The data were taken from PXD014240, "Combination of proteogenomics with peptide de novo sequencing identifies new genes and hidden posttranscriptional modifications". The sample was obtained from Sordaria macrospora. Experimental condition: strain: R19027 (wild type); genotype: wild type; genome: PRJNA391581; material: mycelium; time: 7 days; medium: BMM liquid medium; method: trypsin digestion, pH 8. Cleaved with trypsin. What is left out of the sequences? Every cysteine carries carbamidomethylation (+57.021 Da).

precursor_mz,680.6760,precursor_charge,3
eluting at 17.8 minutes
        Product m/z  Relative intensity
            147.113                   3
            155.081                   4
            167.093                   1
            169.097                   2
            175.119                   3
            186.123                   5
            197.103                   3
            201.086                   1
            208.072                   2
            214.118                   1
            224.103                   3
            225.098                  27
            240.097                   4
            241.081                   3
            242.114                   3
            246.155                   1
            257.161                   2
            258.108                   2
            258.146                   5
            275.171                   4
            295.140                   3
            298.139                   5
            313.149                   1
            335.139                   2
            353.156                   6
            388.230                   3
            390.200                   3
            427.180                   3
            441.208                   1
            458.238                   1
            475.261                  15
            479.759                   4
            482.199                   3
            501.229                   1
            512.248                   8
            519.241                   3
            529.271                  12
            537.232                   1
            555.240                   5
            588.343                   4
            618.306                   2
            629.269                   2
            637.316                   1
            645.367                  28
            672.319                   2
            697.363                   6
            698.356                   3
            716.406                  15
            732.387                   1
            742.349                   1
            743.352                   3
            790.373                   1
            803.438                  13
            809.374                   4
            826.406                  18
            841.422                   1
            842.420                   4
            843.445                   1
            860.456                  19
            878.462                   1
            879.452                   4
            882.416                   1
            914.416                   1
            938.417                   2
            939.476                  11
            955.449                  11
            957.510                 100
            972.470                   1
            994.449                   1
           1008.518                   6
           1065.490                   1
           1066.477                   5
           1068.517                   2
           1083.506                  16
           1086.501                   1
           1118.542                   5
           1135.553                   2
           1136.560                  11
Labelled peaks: 175.119 [y1 +R], 246.155 [y2 +A], 388.230 [y4 +AA], 475.261 [y5 +S], 588.343 [y6 +L], 645.367 [y7 +G], 716.406 [y8 +A], 803.438 [y9 +S], 860.456 [y10 +G], 957.510 [y11 +P], 458.238 [b4], 529.271 [b5 +A], 697.363 [b7 +PA], 826.406 [b8 +E], 955.449 [b9 +E], 1083.506 [b10 +Q], 441.208 [b4-NH3], 512.248 [b5-NH3], 809.374 [b8-NH3], 938.417 [b9-NH3], 1065.490 [b10-H2O], 1066.477 [b10-NH3], 155.081 [int(PG)], 169.097 [int(AP)], 201.086 [int(AE)], 214.118 [int(AAA)], 224.103 [int(PGS-H2O)], 240.097 [int(EQ-H2O)], 242.114 [int(PGS)], 258.108 [int(EQ)], 258.146 [int(GLS)], 298.139 [int(PAE)], 313.149 [int(PGSA)], 427.180 [int(PAEE)], 555.240 [int(PAEEQ)]
Likeliest peptide: KTNNAPAEEQPGSAGLSAAAR 99%
Modifications: none; Precursor error: +1.5 ppm; Intensity explained: 69%; Taxon: Sordaria macrospora
Likely also present: SHQEFLVEDQK [z=2] - 147.113 [y1], 225.098 [b2], 275.171 [y2], 353.156 [b3], 390.200 [y3], 482.199 [b4], 519.241 [y4], 618.306 [y5], 629.269 [b5], 742.349 [b6], 841.422 [b7], 878.462 [y7]